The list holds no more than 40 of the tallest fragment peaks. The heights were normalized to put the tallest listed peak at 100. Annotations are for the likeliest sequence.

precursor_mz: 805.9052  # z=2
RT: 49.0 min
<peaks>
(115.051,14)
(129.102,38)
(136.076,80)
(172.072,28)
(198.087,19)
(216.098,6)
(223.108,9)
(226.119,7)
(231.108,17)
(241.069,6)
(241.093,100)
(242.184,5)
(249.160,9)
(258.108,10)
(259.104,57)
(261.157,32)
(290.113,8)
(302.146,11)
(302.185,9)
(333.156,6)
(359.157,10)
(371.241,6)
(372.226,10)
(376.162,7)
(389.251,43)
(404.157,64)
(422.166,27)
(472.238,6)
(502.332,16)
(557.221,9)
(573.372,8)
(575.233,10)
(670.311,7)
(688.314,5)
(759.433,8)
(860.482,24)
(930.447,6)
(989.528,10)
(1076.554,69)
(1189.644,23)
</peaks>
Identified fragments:
| m/z | ion |
|---|---|
| 261.157 | y2+ |
| 389.251 | y3+ |
| 502.332 | y4+ |
| 573.372 | y5+ |
| 759.433 | y7+ |
| 860.482 | y8+ |
| 989.528 | y9+ |
| 1076.554 | y10+ |
| 1189.644 | y11+ |
| 115.051 | b1+ |
| 172.072 | b2+ |
| 259.104 | b3+ |
| 422.166 | b4+ |
| 129.102 | y1-H2O+ |
| 371.241 | y3-H2O+ |
| 372.226 | y3-NH3+ |
| 241.093 | b3-H2O+ |
| 404.157 | b4-H2O+ |
| 231.108 | a3+ |
| 242.184 | int IK |
| 258.108 | int GEA |
| 359.157 | int TGEA |
| 136.076 | imm Y |
Peptide: (carb)-AGSYLSETGEAIKNK, probability 85%
Calculated mass: 1609.7948 Da | Bonds covered: 12 of 14 | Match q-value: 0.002 | Neutral mass: 1609.796 Da | Stretches of unproven order: G9-E10, N14-K15

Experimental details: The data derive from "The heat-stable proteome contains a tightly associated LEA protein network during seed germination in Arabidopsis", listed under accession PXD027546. Taxon: Arabidopsis thaliana. Heat-stable protein fraction (95 °C, 10 min); filter-aided urea digestion with trypsin/Lys-C; C18 desalting; nanoLC on a PepMap C18 25 cm column with a 120 min gradient; Q Exactive HF, data-dependent top-10 positive-mode acquisition. Sample conditions: strain: Col-0; genotype: wild type; extract: heat-stable protein fraction. Enzyme used for proteolysis: trypsin. The instrument in this experiment was Q Exactive HF; ions were fragmented by HCD.